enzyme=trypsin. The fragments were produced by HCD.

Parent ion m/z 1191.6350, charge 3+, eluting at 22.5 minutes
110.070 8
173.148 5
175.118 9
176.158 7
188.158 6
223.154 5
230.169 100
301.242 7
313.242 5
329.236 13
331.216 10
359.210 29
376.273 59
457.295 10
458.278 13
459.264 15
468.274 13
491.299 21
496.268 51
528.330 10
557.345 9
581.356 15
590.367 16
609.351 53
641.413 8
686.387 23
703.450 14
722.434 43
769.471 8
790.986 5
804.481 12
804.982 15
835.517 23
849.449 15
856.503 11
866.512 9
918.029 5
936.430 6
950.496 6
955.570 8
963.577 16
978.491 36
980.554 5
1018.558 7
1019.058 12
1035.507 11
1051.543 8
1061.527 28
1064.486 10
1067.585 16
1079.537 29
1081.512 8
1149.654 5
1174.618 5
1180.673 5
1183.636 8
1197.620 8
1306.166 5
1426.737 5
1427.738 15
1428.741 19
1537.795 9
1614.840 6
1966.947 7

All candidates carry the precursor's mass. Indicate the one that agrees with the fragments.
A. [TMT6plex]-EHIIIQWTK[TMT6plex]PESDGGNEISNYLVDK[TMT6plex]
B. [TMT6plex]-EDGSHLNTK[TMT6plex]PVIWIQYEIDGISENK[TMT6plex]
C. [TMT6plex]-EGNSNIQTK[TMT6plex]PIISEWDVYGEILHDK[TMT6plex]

Candidate A, [TMT6plex]-EHIIIQWTK[TMT6plex]PESDGGNEISNYLVDK[TMT6plex].

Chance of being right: 0.99
What each peak is:
- 230.169: cleaved tag
- 376.273: y1
- 609.351: b3
- 496.268: b2
- 722.434: b4
- 359.210: b1
- 835.517: b5
- 491.299: y2
- 1067.585: y7
- 963.577: b6
- 590.367: y3
- 804.982: b9^2 13C
- 581.356: a3
- 703.450: y4
- 468.274: a2
- 804.481: b9^2
- 1019.058: b13^2 13C
- 331.216: a1
- 866.512: y5
- 1537.795: y12
- 110.070: immonium H
- 1018.558: b13^2
- 980.554: y6
- 1426.737: b21-H2O^2
- 1180.673: y8
- 1149.654: b7